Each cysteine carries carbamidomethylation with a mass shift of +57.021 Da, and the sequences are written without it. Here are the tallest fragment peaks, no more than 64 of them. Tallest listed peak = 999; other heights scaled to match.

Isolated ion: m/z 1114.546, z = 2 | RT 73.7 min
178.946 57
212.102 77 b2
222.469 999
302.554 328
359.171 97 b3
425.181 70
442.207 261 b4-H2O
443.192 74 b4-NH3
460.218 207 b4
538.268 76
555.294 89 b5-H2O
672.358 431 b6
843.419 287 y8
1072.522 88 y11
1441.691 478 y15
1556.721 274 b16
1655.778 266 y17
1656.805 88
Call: NPFTIVDGPQSSAAGNPDEIAK
Probability correct: 90%
Close rivals: none
Calculated monoisotopic mass: 2227.0757 Da; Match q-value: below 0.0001

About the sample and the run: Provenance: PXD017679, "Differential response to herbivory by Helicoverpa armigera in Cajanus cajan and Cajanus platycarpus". The sample derives from Cajanus cajan. Digestion: trypsin. For these measurements the instrument was Q Exactive HF.